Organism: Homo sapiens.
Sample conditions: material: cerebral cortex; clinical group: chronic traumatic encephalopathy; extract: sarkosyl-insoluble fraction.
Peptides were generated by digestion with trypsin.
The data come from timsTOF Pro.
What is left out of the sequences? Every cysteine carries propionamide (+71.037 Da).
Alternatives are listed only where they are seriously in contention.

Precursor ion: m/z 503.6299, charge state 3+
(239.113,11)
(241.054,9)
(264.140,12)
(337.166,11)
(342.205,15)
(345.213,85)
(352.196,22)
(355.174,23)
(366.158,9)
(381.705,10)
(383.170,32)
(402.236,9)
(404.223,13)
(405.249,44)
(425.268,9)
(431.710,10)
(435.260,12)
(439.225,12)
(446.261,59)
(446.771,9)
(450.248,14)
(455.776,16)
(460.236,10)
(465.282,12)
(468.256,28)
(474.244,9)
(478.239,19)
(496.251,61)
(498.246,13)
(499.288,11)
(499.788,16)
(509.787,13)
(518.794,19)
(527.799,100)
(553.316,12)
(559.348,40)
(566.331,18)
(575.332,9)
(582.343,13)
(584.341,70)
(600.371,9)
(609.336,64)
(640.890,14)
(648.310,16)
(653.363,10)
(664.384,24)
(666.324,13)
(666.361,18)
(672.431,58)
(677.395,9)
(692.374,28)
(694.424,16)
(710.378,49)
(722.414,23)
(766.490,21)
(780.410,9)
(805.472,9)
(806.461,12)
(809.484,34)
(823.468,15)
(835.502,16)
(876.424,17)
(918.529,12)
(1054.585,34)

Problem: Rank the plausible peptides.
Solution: {"EVLIGSTHILTPTK": "secure"}

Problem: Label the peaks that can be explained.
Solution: y3 345.213, y4 446.261, y5 559.348, y6 672.431, y7 809.484, y7++ 405.249, y8++ 455.776, y9++ 499.288, y10 1054.585, y10++ 527.799, y11++ 584.341, y12++ 640.890, b3 342.205, y8-H2O++ 446.771, y10-H2O++ 518.794, y11-H2O++ 575.332, internal TH 239.113, internal THI 352.196, internal GSTH 383.170, internal THIL 465.282

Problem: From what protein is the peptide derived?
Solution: Isoform 2 of Syntaxin-binding protein 1 (STXBP1, P61764-2), residues 564 to 577.

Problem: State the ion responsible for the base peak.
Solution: Assignment for m/z 527.799: y10++, i.e. the last 10 residues (GSTHILTPTK), charge 2+.

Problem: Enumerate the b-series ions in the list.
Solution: b3.